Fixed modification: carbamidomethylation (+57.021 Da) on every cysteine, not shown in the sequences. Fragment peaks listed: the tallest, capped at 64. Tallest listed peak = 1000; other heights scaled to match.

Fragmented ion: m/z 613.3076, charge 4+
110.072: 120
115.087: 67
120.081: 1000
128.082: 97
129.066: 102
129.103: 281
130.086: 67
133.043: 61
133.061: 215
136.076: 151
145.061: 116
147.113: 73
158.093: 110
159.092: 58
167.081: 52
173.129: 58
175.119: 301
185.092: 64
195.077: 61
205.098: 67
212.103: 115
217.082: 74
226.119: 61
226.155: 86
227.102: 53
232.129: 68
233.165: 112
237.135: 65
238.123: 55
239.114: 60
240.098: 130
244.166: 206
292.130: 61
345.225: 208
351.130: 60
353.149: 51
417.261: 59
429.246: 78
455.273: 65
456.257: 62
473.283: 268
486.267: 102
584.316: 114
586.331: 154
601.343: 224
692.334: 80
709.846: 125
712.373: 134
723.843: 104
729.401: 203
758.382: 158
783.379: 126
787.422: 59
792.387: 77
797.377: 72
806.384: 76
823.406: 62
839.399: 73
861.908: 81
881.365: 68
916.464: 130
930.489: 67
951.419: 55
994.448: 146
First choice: FLRPEDSTRPSCFQQQQGLR - fairly confident, 90%
Modified residues: only the fixed ones
Elemental formula: C104H164N34O33S
Calculated mass: 2449.1921 Da
Precursor mass error: +3.8 ppm
Protein match: Phosphoribosylformylglycinamidine synthase (Pfas, Q5SUR0)
Neutral mass: 2449.201 Da
Annotated peaks:
120.081 F immonium
133.043 C(cam) immonium
158.093 y1-NH3
167.081 int PS-H2O
175.119 y1
185.092 int PS
227.102 int PE
233.165 a2
345.225 y3
417.261 b3
455.273 y4-H2O
456.257 y4-NH3
473.283 y4
584.316 y5-NH3
601.343 y5
712.373 y6-NH3
723.843 b12 2+
729.401 y6
758.382 b6
797.377 b13 2+

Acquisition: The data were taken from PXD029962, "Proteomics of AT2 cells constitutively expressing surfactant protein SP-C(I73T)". The sample was taken from Mus musculus. Experimental condition: strain: C57BL/6J; material: isolated lung alveolar type 2 cells; genotype: Sftpc I73T knock-in (I73T/CreERT). Proteins were proteolysed with trypsin. Instrument and fragmentation method: Q Exactive HF, HCD.